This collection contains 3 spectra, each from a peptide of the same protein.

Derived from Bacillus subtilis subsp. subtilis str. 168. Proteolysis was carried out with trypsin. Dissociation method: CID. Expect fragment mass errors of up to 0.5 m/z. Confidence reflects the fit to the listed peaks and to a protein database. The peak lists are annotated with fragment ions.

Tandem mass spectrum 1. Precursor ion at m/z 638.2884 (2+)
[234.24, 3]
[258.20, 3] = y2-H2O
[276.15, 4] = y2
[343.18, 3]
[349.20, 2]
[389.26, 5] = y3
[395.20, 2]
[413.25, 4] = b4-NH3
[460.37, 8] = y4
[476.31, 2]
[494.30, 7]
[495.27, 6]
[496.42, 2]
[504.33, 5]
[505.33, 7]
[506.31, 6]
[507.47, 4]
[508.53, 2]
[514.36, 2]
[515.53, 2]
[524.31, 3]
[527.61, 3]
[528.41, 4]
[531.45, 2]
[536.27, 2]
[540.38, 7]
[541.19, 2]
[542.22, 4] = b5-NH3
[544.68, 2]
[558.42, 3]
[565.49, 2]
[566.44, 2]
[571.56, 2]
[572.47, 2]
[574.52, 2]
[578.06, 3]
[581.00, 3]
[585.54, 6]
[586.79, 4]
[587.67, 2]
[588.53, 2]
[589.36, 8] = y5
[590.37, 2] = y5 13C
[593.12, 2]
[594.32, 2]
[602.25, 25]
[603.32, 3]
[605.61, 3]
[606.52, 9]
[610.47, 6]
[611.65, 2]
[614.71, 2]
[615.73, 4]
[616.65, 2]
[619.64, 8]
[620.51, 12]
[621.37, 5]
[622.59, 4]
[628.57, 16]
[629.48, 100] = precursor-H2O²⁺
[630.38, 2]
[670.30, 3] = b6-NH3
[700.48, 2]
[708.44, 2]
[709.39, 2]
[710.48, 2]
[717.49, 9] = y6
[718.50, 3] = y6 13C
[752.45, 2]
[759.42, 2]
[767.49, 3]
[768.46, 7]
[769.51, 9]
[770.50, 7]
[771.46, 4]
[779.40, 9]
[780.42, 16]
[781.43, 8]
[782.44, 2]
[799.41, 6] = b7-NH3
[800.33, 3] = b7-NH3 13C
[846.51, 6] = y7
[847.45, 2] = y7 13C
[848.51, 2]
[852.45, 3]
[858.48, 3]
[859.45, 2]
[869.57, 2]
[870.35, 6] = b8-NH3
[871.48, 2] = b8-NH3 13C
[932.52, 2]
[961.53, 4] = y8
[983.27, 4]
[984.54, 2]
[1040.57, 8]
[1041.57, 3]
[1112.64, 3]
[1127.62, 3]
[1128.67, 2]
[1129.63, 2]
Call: QGEDEQEALEK (confidence 0.99)

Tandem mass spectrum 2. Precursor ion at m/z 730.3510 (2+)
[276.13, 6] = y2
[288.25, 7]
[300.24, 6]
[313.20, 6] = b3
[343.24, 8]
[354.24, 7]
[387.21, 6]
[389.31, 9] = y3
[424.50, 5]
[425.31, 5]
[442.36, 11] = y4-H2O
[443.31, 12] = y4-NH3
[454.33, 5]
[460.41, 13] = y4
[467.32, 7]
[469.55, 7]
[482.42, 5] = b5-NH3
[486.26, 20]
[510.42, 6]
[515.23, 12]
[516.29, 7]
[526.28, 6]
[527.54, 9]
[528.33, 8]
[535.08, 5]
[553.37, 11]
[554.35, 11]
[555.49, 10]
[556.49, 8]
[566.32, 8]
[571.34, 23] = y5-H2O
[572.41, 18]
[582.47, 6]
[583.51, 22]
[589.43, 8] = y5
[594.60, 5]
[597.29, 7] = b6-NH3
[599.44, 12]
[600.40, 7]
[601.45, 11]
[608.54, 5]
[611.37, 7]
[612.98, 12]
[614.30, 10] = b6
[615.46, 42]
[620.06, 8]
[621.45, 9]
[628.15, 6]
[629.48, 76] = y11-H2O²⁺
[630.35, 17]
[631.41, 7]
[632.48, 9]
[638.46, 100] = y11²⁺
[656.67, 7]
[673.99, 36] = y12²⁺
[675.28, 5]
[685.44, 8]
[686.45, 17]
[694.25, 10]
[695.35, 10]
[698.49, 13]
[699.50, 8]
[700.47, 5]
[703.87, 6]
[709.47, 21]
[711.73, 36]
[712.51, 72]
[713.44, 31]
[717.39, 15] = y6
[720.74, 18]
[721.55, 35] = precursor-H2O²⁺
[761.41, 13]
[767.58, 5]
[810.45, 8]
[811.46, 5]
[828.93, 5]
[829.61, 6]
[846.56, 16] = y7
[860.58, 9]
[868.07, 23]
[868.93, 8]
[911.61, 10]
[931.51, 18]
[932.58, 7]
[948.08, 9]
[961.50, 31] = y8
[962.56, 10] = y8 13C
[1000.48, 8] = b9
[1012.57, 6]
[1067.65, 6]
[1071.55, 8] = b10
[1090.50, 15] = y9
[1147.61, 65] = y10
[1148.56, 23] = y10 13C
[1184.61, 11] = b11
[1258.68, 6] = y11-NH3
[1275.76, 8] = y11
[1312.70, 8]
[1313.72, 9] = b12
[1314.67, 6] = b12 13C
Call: IAQGEDEQEALEK (confidence 0.99)

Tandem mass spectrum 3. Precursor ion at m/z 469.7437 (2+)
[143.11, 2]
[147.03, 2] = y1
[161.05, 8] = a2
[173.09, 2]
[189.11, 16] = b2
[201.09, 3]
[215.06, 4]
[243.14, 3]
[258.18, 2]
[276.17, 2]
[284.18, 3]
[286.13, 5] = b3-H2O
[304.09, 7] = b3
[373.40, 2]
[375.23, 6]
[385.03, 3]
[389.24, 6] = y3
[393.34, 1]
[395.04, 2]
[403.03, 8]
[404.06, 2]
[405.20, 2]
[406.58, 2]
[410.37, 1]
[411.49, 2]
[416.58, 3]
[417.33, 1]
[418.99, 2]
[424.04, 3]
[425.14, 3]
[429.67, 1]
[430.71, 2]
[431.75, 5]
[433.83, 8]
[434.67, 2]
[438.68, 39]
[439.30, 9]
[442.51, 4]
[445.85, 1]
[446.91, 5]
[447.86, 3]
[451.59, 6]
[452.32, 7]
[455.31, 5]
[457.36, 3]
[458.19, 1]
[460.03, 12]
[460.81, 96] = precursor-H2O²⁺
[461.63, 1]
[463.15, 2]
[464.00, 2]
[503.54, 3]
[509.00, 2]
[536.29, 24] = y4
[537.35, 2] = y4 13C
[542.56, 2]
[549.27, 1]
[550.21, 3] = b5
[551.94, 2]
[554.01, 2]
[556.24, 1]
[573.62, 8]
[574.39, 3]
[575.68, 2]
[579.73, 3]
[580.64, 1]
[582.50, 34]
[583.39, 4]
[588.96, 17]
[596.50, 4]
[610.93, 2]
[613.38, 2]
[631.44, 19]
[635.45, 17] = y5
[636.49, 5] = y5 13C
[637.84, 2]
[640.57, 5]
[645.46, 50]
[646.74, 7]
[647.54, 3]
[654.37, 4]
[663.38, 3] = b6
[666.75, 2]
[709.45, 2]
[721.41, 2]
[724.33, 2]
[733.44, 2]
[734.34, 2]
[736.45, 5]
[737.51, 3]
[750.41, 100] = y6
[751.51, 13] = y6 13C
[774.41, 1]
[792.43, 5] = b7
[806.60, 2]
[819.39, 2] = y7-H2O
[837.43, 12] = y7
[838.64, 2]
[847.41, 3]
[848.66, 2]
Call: TSDVFLEK (confidence 0.99)

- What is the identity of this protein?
  HPr-like protein Crh (crh, O06976).

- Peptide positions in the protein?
  TSDVFLEK (30-37), IAQGEDEQEALEK (64-76), QGEDEQEALEK (66-76).

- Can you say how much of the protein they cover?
  Coverage 25% (21/85 residues).